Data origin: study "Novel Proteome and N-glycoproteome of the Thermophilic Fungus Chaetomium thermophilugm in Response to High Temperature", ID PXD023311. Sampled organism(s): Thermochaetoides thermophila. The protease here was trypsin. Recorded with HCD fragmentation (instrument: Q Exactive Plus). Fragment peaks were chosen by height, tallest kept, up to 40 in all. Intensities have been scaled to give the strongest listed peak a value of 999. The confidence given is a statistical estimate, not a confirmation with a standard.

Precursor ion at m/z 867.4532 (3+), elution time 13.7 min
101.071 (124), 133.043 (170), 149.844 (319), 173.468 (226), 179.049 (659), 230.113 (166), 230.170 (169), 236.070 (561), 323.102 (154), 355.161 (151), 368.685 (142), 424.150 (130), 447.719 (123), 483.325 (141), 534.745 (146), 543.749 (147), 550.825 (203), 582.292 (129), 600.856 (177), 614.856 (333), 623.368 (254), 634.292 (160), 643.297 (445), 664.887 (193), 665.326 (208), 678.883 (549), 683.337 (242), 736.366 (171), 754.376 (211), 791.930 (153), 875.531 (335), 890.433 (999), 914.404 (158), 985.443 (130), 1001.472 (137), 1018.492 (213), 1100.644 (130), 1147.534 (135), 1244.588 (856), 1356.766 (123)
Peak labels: immonium Q = 101.07 | internal SAA = 230.11 | cleaved tag = 230.17 | internal QPE = 355.16 | b2 = 483.33 | b8++ = 550.83 | b9++ = 614.86 | b10++ = 678.88 | b12++ = 791.93 | b6 = 875.53 | y10 = 890.43 | y11-NH3 = 1001.47 | y11 = 1018.49 | b8 = 1100.64 | y12 = 1147.53 | y13 = 1244.59 | b10 = 1356.77
Candidate peptides: {"[TMT6plex]-PRPPPTPQQQPEQPSSAAGASSR": "fairly high"}
Modified residues: a TMT 6/10/11-plex tag on the N-terminus | Monoisotopic mass: 2599.3306 Da | Precursor mass error: +2.8 ppm | Share of listed intensity explained: 48% | Bonds covered: 8 of 22 | Source protein: LIM zinc-binding domain-containing protein (CTHT_0052480, G0SDP2) | Taxon: Chaetomium thermophilum | Precursor neutral mass: 2599.338 Da | Residues the ladder does not order: P1-R2, P3-T6, P7-Q8, P14-R23